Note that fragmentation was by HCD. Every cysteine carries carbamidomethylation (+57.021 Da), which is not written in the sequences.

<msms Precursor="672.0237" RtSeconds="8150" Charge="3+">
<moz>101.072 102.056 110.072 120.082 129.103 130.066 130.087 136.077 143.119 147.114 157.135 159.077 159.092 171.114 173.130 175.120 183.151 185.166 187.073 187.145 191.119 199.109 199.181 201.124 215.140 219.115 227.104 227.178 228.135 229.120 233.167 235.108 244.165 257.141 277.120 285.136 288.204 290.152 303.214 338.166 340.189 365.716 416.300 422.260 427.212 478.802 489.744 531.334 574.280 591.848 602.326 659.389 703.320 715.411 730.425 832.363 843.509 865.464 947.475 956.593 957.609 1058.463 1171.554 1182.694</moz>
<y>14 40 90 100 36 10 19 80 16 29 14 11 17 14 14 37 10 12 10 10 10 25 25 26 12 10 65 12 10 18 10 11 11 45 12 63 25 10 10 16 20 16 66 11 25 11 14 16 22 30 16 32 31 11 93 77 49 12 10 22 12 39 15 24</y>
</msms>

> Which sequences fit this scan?
HFAAFEEPELLAQDIRK 99%

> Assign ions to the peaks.
101.072 → immonium Q
102.056 → immonium E
110.072 → immonium H
120.082 → immonium F
129.103 → y1-H2O
130.087 → y1-NH3
147.114 → y1
191.119 → internal-FA-CO
199.109 → internal-EP-CO
199.181 → internal-LL-CO
201.124 → internal-DI-CO
219.115 → internal-FA
227.104 → internal-EP
227.178 → internal-LL
229.120 → internal-DI
257.141 → a2
277.120 → internal-FE
285.136 → b2
290.152 → internal-FAA
303.214 → y2
338.166 → b3-H2O
340.189 → internal-PEL
365.716 → y6^2
416.300 → y3
422.260 → y7^2
427.212 → b4
478.802 → y8^2
531.334 → y4
574.280 → b5
591.848 → y10^2
659.389 → y5
703.320 → b6
730.425 → y6
832.363 → b7
843.509 → y7
865.464 → y15^2
956.593 → y8
1058.463 → b9
1171.554 → b10
1182.694 → y10

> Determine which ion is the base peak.
For m/z 120.082, the assignment is immonium F: the immonium ion of phenylalanine.